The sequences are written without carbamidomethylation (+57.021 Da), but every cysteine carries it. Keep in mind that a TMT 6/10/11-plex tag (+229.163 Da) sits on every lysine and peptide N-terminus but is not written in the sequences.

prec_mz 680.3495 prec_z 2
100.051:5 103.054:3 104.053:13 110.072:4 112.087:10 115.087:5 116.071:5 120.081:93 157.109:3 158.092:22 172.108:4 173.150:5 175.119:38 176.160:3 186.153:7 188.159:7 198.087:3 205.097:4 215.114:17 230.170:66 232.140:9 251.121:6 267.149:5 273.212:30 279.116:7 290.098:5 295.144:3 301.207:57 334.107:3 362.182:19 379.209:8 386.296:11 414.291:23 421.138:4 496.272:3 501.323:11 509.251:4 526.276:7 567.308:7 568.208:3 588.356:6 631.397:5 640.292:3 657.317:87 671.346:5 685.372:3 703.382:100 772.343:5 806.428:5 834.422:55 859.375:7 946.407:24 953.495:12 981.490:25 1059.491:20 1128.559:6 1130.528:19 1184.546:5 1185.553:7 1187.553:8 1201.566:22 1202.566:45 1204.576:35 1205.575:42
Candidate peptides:
1) AISSDMFFGR, 99%
PTMs: only the fixed ones
Elemental formula: C58[13C]4H95N14[15N]O17S
Precursor mass error: -0.8 ppm
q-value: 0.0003
Order taken from the database: none
Peak annotations: 175.12 = y1 | 232.14 = y2 | 379.21 = y3 | 526.28 = y4 | 657.32 = y5 | 772.34 = y6 | 859.38 = y7 | 946.41 = y8 | 1059.49 = y9 | 301.21 = b1 | 414.29 = b2 | 501.32 = b3 | 588.36 = b4 | 703.38 = b5 | 834.42 = b6 | 981.49 = b7 | 1128.56 = b8 | 157.11 = y1-18 | 158.09 = y1-17 | 215.11 = y2-17 | 362.18 = y3-17 | 509.25 = y4-17 | 640.29 = y5-17 | 685.37 = b5-18 | 273.21 = a1 | 386.30 = a2 | 806.43 = a6 | 953.50 = a7 | 671.35 = precursor-18^2 | 205.10 = int FG | 251.12 = int MF-28 | 267.15 = int FF-28 | 279.12 = int MF | 290.10 = int SSD | 295.14 = int FF | 334.11 = int SDM | 421.14 = int SSDM | 104.05 = imm(M) | 112.09 = imm(R-17) | 120.08 = imm(F) | 230.17 = tag ion

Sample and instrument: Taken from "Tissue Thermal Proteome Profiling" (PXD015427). Material from Rattus norvegicus was analysed. The proteins were cleaved with trypsin. Peptides were fragmented with HCD and the spectra were recorded on Q Exactive.